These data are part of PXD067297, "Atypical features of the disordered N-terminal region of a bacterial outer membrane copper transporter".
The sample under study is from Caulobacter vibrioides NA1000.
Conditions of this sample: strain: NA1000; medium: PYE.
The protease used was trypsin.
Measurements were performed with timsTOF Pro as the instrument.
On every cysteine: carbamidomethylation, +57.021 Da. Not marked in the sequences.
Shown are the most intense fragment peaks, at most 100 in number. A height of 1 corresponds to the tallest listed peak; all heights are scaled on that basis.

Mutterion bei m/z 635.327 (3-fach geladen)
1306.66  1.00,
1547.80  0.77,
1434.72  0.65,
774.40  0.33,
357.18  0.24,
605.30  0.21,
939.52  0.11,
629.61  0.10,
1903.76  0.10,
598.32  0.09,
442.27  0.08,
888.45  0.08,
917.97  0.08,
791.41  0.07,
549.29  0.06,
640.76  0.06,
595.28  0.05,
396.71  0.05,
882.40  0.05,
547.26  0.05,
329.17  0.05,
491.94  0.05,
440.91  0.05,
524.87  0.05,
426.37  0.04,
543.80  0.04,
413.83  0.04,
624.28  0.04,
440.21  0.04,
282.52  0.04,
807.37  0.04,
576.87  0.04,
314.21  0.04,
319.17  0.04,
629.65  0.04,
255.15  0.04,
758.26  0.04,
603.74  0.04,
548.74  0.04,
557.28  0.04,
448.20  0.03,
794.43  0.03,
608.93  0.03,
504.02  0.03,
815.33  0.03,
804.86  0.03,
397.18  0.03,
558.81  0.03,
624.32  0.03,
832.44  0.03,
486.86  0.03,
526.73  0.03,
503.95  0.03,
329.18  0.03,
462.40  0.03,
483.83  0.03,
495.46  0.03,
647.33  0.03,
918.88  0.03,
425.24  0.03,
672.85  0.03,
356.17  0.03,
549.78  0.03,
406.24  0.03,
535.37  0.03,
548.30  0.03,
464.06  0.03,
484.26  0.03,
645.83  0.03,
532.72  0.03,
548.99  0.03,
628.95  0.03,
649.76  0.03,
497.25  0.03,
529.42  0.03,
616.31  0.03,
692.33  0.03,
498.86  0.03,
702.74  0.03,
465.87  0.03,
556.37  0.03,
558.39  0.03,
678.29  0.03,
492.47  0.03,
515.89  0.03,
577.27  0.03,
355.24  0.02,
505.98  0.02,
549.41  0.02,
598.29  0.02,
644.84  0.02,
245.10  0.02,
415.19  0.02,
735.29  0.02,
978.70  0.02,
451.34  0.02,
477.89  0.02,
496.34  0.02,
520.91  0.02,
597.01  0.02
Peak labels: 329.18 (a4) | 355.24 (internal LIQ) | 357.18 (b4) | 497.25 (internal QPDR) | 557.28 (b10++) | 577.27 (y5-H2O) | 595.28 (y5) | 598.32 (b6) | 605.30 (y10++) | 629.65 (precursor-NH3+++) | 774.40 (y13++) | 791.41 (y7) | 1306.66 (y11) | 1434.72 (y12) | 1547.80 (y13)
Interpretation: AGDLIQPDRFPVFESGR, very strong, 99%
Modifications: none | Bonds covered: 6 of 16 | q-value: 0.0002 | Neutral mass: 1902.959 Da